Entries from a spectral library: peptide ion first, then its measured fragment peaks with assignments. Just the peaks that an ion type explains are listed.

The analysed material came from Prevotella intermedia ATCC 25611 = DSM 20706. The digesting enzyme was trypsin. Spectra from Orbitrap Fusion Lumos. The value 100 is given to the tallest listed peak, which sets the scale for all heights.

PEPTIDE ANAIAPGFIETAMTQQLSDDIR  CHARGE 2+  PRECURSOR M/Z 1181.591
120.080	4 (F immonium)
155.081	12 (internal PG)
157.133	4 (internal AI-28)
175.119	12 (y1)
185.128	5 (internal AI)
186.087	45 (b2)
226.118	3 (internal APG)
229.130	3 (a3)
256.166	4 (internal AIA)
257.125	100 (b3)
288.203	67 (y2)
299.171	8 (internal NAI)
302.150	32 (internal PGF)
342.214	15 (a4)
353.182	9 (b4-17)
370.209	24 (b4)
373.187	6 (internal APGF)
403.230	18 (y3)
413.251	5 (a5)
415.234	11 (internal PGFI)
424.219	6 (b5-17)
441.246	8 (b5)
518.258	5 (y4)
544.277	15 (internal PGFIE)
605.290	15 (y5)
645.326	4 (internal PGFIET)
718.373	11 (y6)
742.387	3 (b8)
829.402	4 (y7-17)
846.432	10 (y7)
957.466	4 (y8-17)
961.470	6 (y17(2+))
974.490	11 (y8)
1075.538	25 (y9)
1206.578	28 (y10)
1277.616	24 (y11)
1378.663	32 (y12)
1489.694	6 (y13-18)
1507.705	35 (y13)
1620.789	19 (y14)
1767.858	6 (y15)
1824.878	8 (y16)
1903.919	4 (y17-18)
1904.916	5 (y17-17)
1921.931	67 (y17)
1992.967	14 (y18)
Match probability: 99%

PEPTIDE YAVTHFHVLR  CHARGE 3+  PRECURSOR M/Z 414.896
86.096	5 (L/I immonium)
110.071	20 (H immonium)
120.080	3 (F immonium)
136.075	100 (Y immonium)
143.118	11 (internal AV-28)
158.092	2 (y1-17)
171.113	5 (internal AV)
173.128	3 (internal VT-28)
175.119	14 (y1)
201.123	2 (internal VT)
207.113	24 (a2)
209.139	1 (internal HV-28)
211.119	3 (internal TH-28)
221.103	2 (internal TH-18)
235.108	8 (b2)
237.134	2 (internal HV)
239.114	12 (internal TH)
257.140	5 (internal HF-28)
262.669	2 (y4(2+))
271.176	2 (y2-17)
285.134	9 (internal HF)
288.203	6 (y2)
320.172	3 (internal VTH-18)
336.203	2 (y5(2+))
338.182	5 (internal VTH)
384.203	4 (internal FHV)
386.182	4 (internal THF)
387.271	10 (y3)
404.732	23 (y6(2+))
409.219	2 (precursor-17(3+))
446.251	2 (y7-18(2+))
455.256	16 (y7(2+))
504.790	4 (y8(2+))
507.304	2 (y4-17)
524.330	31 (y4)
531.304	2 (y9-18(2+))
540.309	6 (y9(2+))
654.375	2 (y5-17)
671.398	49 (y5)
808.457	12 (y6)
909.504	11 (y7)
Match probability: 99%